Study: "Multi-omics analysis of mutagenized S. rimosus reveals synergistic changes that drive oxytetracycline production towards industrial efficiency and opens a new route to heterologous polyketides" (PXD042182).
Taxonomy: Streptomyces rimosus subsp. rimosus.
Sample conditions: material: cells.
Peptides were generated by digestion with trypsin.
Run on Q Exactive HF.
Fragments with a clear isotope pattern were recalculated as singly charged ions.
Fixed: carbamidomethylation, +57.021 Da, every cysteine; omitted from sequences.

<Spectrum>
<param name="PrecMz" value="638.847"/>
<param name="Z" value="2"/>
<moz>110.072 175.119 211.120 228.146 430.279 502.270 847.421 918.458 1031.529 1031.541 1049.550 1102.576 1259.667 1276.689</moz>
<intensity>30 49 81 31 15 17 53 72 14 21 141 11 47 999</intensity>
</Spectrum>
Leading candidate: ARPNAAHEAIAR, probability 0.90
Chemical formula: C53H89N21O16
Calculated monoisotopic mass: 1275.6796 Da
Taxon: Streptomyces rimosus
Fragment ions:
y1 175.119
y4 430.279
y10 1049.550
b2 228.146
b8 847.421
b9 918.458
b10 1031.541
b11 1102.576
b2-NH3 211.120
p 1276.689
imm(H) 110.072